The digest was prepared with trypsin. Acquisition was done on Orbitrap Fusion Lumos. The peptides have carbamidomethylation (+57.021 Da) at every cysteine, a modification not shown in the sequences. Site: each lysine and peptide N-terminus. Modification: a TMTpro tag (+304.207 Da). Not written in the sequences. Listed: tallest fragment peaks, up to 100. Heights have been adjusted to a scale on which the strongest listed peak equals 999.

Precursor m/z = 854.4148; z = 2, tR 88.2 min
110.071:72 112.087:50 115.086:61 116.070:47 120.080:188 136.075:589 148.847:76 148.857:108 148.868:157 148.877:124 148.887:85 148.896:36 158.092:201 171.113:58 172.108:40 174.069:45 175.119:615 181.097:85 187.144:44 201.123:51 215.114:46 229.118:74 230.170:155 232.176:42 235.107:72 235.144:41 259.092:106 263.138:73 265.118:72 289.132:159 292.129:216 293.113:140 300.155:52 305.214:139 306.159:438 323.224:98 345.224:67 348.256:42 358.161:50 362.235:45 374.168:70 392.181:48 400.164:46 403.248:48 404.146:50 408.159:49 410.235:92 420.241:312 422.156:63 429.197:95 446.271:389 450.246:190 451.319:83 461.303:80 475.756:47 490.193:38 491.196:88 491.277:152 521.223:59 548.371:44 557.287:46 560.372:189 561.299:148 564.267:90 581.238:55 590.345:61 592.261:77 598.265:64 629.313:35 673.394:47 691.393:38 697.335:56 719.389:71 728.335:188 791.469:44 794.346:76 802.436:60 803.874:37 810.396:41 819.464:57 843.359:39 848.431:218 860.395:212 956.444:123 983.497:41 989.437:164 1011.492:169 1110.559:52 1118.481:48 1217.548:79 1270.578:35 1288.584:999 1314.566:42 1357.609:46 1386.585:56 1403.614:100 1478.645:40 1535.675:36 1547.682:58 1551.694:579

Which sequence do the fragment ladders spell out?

A neutral mass of 1706.815 Da follows from the precursor at m/z 854.4148 with charge 2+.

y fragments, read from the C-terminus, starting with one water and one proton (19.018):
y1 175.119: +156.101 = R
y2 306.159: +131.040 = M
y4 598.265: +292.106 = possibly E + Y
y5 697.335: +99.070 = V
y6 860.395: +163.060 = Y
y7 989.437: +129.042 = E
y8 1118.481: +129.044 = E
y9 1217.548: +99.067 = V
y10 1288.584: +71.036 = A
Difference between MH+ and the last y ion: 419.24 = possibly D, after taking off the terminal +304.21

b series, N-terminal residue first, counted from a proton (1.007):
b1 420.241: +419.234 = possibly D, after taking off the terminal +304.21
b2 491.277: +71.036 = A
b3 590.345: +99.068 = V
b4 719.389: +129.044 = E
b5 848.431: +129.042 = E
b6 1011.492: +163.061 = Y
b7 1110.559: +99.067 = V

Result: <419.234>AVEEYV<292.106>MR, incomplete where a mass is shown.

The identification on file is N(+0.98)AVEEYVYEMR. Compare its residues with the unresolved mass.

(+304.21)-N(+0.98) accounts for the 419.234 gap (calc. 419.234).
YE accounts for the 292.106 gap (calc. 292.106).
The whole peptide comes to 1706.815 Da, against 1706.815 measured.

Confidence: confident
Explained peaks: 175.119 y1, 306.159 y2, 598.265 y4, 697.335 y5, 860.395 y6, 989.437 y7, 1118.481 y8, 1217.548 y9, 1288.584 y10, 420.241 b1, 491.277 b2, 590.345 b3, 719.389 b4, 848.431 b5, 1011.492 b6, 1110.559 b7, 158.092 y1-NH3, 289.132 y2-NH3, 581.238 y4-NH3, 1270.578 y10-H2O, 691.393 a4, 983.497 a6, 171.113 int AV, 201.123 int VE-CO, 229.118 int VE, 235.144 int YV-CO, 259.092 int EE, 263.138 int YV, 265.118 int EY-CO, 293.113 int EY, 300.155 int AVE, 358.161 int VEE, 374.168 int EYV-H2O, 392.181 int EYV, 404.146 int EEY-H2O, 422.156 int EEY, 429.197 int AVEE, 521.223 int VEEY, 112.087 immonium R-NH3, 136.075 immonium Y, 305.214 tag ion